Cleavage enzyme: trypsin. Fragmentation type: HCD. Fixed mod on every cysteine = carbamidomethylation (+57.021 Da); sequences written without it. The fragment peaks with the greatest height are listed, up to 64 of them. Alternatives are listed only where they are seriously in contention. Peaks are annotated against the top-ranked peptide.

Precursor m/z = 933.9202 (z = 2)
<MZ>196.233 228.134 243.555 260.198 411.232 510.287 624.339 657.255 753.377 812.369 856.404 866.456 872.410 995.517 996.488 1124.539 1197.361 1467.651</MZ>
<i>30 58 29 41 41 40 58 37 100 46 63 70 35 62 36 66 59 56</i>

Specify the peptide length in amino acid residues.
Residue count: 16.

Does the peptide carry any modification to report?
Nope.

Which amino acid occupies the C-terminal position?
K (lysine).

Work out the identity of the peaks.
260.20 y2, 510.29 y4, 624.34 y5, 753.38 y6, 866.46 y7, 995.52 y8, 1124.54 y9, 1467.65 y12, 228.13 int(IN)

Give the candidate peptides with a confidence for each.
GDINNDNEEIENSYIK
Posterior probability: 99%
Alternative assignments: none